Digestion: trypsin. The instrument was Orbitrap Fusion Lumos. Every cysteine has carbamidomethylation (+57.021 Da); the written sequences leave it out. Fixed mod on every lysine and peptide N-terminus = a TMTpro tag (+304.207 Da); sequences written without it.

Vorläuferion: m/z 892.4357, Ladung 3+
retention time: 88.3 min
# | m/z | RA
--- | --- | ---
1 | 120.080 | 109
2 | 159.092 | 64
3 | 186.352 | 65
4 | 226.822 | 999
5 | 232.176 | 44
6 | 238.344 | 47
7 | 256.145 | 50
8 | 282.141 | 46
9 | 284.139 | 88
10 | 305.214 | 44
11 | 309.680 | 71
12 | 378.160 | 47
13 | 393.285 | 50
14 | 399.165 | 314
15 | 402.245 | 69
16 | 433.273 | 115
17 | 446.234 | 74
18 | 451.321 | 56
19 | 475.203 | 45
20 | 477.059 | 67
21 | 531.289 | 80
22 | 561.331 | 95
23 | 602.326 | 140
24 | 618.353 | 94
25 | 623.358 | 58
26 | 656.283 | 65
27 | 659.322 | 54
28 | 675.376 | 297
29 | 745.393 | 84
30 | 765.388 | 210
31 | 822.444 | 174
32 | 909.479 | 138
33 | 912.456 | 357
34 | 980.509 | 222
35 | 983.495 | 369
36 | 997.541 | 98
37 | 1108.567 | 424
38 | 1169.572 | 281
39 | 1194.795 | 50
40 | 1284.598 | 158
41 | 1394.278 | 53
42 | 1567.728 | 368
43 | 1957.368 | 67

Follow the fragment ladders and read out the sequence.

Precursor m/z = 892.4357, charge = 3+, neutral mass = 2674.285 Da.

y series, read from the C-terminus, beginning at water plus a proton (19.018):
y ion 402.245: +383.227 = a gap that this step does not resolve
y ion 531.289: +129.044 = E
y ion 602.326: +71.037 = A
y ion 765.388: +163.062 = Y
y ion 912.456: +147.068 = F
y ion 983.495: +71.039 = A
y ion 1169.572: +186.077 = W
y ion 1284.598: +115.026 = D
y ion 1567.728: +283.130 = perhaps P + W (order unknown)
Taking the last y ion from MH+ leaves 1107.56 = a gap that this step does not resolve

Beginning at a proton (1.007), read the b ions from the N-terminus:
b1 433.273: +432.266 = Q with the terminal +304.21
b2 561.331: +128.058 = Q
b3 618.353: +57.022 = G
b4 675.376: +57.023 = G
b5 822.444: +147.068 = F
b6 909.479: +87.035 = S
b7 980.509: +71.030 = A
b8 1108.567: +128.058 = Q

Partial sequence: QQGGFSAQ<gap 283.130>DWAFYAE<gap 383.227>.

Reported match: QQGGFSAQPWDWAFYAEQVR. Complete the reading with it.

283.130 Da is PW, whose residues add up to 283.132.
383.227 Da is QVR, whose residues add up to 383.228.
Calculated mass 2674.289 Da; observed 2674.285 Da.

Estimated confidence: high
Ion assignments:
120.080 immonium F
159.092 immonium W
256.145 internal PW-CO
284.139 internal PW
305.214 whole tag
399.165 internal PWD
402.245 y3+
433.273 b1+
531.289 y4+
561.331 b2+
602.326 y5+
618.353 b3+
656.283 internal PWDWA
675.376 b4+
765.388 y6+
822.444 b5+
909.479 b6+
912.456 y7+
980.509 b7+
983.495 y8+
1108.567 b8+
1169.572 y9+
1284.598 y10+
1567.728 y12+